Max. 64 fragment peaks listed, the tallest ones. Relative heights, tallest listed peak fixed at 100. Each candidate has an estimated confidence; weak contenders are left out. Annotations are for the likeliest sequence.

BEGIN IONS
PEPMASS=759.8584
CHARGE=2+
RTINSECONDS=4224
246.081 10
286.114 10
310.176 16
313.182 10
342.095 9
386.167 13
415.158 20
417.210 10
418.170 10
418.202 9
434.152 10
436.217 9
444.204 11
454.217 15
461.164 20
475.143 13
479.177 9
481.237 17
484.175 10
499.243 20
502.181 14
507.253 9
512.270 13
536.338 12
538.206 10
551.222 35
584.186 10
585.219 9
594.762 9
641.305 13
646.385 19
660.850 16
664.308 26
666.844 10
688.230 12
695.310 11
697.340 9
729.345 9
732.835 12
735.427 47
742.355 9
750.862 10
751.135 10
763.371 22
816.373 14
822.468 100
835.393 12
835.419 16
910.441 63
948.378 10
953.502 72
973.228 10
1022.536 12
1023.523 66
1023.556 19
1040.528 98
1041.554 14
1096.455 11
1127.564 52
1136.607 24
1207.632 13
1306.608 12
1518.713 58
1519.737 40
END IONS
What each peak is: 310.176 y2 +YK; 536.338 y4 +LL; 735.427 y6 +AQ; 822.468 y7 +S; 953.502 y8 +M; 1040.528 y9 +S; 1127.564 y10 +S; 479.177 b4; 1096.455 b10; 1022.536 y9-18; 1023.523 y9-17; 512.270 y9-17^2; 461.164 b4-18; 750.862 p-18^2; 313.182 internal-AQL; 418.170 internal-MSAQ
Top candidate: EDFSSMSAQLLYK
Confidence: secure, 99%
Not ruled out: n/a
Modifications: none
Formula: C67H103N15O23S
Monoisotopic mass: 1517.7072 Da
Neutral mass: 1517.702 Da
Order not shown by the fragments: E1-F3, A8-Q9, Y12-K13

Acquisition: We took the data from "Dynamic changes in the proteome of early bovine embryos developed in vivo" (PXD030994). Sampled organism(s): Bos taurus. Recorded for this sample: strain: Holstein (donor dams); material: pooled embryos; setting: developed in vivo; time: 8-12 cell stage. Proteins were subjected to digestion with trypsin. Instrument | timsTOF Pro.